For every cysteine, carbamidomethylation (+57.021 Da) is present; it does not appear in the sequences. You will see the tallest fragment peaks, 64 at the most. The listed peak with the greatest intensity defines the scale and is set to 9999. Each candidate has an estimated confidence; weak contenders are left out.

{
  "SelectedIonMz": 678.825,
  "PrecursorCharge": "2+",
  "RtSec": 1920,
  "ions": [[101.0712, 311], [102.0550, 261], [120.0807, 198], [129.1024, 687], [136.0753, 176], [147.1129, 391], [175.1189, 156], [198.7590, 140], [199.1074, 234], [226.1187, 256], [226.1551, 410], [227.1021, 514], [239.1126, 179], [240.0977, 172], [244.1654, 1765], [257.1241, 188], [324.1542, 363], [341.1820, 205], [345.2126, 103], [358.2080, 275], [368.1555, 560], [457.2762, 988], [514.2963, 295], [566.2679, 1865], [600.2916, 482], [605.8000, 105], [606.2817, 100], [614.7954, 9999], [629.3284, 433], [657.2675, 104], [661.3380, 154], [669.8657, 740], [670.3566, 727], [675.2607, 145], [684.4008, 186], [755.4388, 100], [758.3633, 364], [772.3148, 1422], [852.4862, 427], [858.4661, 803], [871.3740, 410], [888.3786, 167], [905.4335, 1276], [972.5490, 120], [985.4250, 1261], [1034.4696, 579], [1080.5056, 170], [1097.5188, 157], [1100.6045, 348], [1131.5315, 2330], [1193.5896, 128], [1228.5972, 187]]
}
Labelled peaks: 147.1129 = y1 +K; 244.1654 = y2 +P; 358.2080 = y3 +N; 457.2762 = y4 +V; 629.3284 = y6 +GD; 758.3633 = y7 +E; 905.4335 = y8 +F; 1034.4696 = y9 +E; 1131.5315 = y10 +P; 566.2679 = y10^2+; 614.7954 = y11^2+ +P; 226.1187 = b3 +GAP; 129.1024 = y1-18; 226.1551 = y2-18; 341.1820 = y3-17; 606.2817 = y11-17^2+; 101.0712 = a2; 199.1074 = internal PE-28; 227.1021 = internal PE; 324.1542 = internal PPE; 675.2607 = internal PEFEGD; 102.0550 = immonium E; 120.0807 = immonium F
Top candidate: GAPPEFEGDVNPK (prob. 99%)
Modifications: none; Calculated mass: 1355.6357 Da; Intensity explained: 70%; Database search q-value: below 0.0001; Source protein: Succinate dehydrogenase assembly factor 4, mitochondrial (SMACR_08127, A0A8S8ZGN6); Taxon: Sordaria macrospora; Observed mass: 1355.635 Da; Stretches of unproven order: G1-A2, G8-D9

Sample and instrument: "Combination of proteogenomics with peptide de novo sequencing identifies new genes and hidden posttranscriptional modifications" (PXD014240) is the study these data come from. Species sampled: Sordaria macrospora. Sample details: strain: R19027 (wild type); genotype: wild type; genome: PRJNA391581; material: mycelium; time: 7 days; medium: BMM liquid medium; method: trypsin digestion, pH 8. Digestion enzyme: trypsin.